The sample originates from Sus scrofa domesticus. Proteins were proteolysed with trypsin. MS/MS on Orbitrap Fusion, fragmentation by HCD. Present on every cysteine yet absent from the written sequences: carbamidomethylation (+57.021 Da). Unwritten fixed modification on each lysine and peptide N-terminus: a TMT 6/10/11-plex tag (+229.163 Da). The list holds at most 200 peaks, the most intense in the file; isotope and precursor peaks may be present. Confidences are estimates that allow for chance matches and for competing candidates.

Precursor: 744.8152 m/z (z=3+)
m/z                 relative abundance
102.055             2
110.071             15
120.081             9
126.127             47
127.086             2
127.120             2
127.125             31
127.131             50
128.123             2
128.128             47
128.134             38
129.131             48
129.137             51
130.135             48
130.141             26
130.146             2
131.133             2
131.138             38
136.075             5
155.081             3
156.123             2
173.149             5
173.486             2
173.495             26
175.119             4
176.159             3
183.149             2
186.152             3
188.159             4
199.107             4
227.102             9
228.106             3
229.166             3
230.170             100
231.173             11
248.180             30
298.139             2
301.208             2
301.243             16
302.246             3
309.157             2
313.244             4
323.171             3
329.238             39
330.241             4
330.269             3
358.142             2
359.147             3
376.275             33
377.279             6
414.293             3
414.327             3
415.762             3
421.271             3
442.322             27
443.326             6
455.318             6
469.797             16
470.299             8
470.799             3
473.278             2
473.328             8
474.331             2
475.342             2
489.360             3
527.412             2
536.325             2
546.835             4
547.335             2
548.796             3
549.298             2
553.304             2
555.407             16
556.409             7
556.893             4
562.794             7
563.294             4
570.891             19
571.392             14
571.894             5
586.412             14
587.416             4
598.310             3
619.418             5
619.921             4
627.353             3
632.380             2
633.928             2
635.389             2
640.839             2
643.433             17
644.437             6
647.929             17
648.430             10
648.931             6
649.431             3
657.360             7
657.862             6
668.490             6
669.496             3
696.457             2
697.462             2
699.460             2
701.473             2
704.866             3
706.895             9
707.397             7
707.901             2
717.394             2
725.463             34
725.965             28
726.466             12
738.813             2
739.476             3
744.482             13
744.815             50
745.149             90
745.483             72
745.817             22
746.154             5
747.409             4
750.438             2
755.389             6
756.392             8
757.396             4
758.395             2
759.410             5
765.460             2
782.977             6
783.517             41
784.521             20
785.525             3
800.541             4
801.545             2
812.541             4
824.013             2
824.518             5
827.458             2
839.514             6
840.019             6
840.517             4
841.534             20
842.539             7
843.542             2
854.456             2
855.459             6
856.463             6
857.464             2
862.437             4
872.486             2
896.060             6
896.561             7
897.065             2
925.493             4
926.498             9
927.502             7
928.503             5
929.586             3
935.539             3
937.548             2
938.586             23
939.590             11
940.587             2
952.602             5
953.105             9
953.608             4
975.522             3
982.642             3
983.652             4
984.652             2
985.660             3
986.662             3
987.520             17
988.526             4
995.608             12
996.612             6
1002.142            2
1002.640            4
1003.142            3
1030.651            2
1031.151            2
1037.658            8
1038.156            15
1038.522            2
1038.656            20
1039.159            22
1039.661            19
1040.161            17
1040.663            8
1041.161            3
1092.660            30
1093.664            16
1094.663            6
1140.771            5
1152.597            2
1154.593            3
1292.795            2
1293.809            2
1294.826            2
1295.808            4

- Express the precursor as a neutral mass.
  Neutral mass: 2231.424 Da; formula: (m/z − 1.00728) × 3.

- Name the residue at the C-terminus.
  Residue: lysine (K).

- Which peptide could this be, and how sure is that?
  VIILDKPGPPTGPIK - near certain

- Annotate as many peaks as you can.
  reporter ion (126.127), internal PG-28 (127.086), reporter ion (127.120), reporter ion (127.125), reporter ion (127.131), reporter ion (128.123), reporter ion (128.128), reporter ion (128.134), reporter ion (129.131), reporter ion (129.137), reporter ion (130.135), reporter ion (130.141), reporter ion (130.146), reporter ion (131.133), reporter ion (131.138), internal PG (155.081), internal PT (199.107), whole tag (230.170), whole tag+i (231.173), a1 (301.243), a1+i (302.246), b1 (329.238), b1+i (330.241), y1 (376.275), y1+i (377.279), a2 (414.327), y6(2+) (421.271), b2 (442.322), b2+i (443.326), internal KP (455.318), y7(2+) (469.797), y7(2+)+i (470.299), y7(2+)+2i (470.799), y2 (489.360), a3 (527.412), y9(2+) (546.835), y9(2+)+i (547.335), b3 (555.407), b3+i (556.409), b6(2+) (570.891), b6(2+)+i (571.392), b6(2+)+2i (571.894), y3 (586.412), y3+i (587.416), b7(2+) (619.418), b7(2+)+i (619.921), y4 (643.433), y4+i (644.437), b8(2+) (647.929), b8(2+)+i (648.430), b8(2+)+2i (648.931), b8(2+)+3i (649.431), b4 (668.490), b4+i (669.496), b9(2+) (696.457), internal ILDK (699.460), y10(2+) (725.463), y10(2+)+i (725.965), y10(2+)+2i (726.466), p-18(3+) (738.813), p(3+) (744.815), p(3+)+i (745.149), p(3+)+2i (745.483), p(3+)+3i (745.817), y11(2+) (782.977), b5 (783.517), b5+i (784.521), b5+2i (785.525), b12(2+) (824.013), y12(2+) (839.514), y12(2+)+i (840.019), y12(2+)+2i (840.517), y6 (841.534), y6+i (842.539), y6+2i (843.542), y13(2+) (896.060), y13(2+)+i (896.561), y13(2+)+2i (897.065), y7 (938.586), y7+i (939.590), y7+2i (940.587), y14(2+) (952.602), y14(2+)+i (953.105), y14(2+)+2i (953.608), y8 (995.608), y8+i (996.612), y9 (1092.660), y9+i (1093.664), y9+2i (1094.663), b6 (1140.771)

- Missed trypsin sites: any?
  Zero missed sites.

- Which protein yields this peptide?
  Titin (A0A480SN35), residues 24601 to 24615 (not unique: other genes encoding it, 18).

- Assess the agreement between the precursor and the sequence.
  Compared with the calculated m/z (744.8148), the error amounts to +0.5 ppm.